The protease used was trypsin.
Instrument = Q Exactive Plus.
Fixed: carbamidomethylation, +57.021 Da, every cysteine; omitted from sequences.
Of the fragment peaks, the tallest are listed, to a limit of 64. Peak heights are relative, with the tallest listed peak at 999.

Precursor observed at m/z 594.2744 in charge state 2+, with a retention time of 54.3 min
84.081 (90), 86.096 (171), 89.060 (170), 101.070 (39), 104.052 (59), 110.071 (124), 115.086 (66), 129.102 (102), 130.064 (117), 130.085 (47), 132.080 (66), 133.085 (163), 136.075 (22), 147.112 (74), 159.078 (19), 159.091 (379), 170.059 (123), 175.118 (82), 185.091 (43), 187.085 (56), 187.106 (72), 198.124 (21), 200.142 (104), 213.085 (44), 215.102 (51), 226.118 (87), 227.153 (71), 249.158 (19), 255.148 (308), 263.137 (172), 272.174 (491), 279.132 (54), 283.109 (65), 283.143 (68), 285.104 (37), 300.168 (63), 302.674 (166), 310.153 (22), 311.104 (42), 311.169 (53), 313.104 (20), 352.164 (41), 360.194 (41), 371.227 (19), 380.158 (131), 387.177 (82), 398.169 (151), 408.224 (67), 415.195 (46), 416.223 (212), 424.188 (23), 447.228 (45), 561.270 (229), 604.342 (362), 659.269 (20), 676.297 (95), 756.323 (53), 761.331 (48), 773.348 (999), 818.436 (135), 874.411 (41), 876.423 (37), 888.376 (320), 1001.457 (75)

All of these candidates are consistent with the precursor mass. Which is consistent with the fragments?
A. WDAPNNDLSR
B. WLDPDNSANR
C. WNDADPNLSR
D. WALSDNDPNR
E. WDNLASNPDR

B fits best. For the b and y ions, the match counts are 2 for A, 11 for B, 2 for C, 2 for D and 2 for E.

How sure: very strong
Peaks accounted for: [(86.096, "Imm-L/I"), (159.091, "Imm-W"), (175.118, "y1+"), (185.091, "internal DP-CO"), (213.085, "internal DP"), (272.174, "a2+"), (300.168, "b2+"), (360.194, "y3+"), (387.177, "y7++"), (415.195, "b3+"), (447.228, "y4+"), (561.270, "y5+"), (659.269, "y6-NH3+"), (676.297, "y6+"), (756.323, "y7-NH3+"), (773.348, "y7+"), (888.376, "y8+"), (1001.457, "y9+")]